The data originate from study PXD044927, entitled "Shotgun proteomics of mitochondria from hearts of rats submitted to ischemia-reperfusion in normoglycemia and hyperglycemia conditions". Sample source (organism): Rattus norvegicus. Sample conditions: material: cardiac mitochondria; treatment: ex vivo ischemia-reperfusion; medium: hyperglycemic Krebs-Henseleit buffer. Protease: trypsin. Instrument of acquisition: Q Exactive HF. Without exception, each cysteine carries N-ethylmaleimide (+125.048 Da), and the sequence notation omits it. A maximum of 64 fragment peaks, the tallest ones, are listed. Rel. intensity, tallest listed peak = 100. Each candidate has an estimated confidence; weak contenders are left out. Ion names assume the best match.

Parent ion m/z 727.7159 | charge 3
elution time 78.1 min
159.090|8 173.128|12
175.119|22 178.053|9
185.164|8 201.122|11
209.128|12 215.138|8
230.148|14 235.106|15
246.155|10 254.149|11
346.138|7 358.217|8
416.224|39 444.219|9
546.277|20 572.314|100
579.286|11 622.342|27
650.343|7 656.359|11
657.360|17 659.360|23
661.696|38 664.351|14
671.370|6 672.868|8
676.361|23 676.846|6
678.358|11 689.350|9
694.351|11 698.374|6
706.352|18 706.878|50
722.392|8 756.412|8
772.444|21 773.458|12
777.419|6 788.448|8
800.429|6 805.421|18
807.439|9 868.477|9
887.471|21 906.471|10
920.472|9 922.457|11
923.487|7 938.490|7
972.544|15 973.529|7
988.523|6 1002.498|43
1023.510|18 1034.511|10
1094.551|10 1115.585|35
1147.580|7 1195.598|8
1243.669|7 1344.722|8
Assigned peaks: nothing assigned
Peptide call: no reliable match
Precursor neutral mass: 2180.126 Da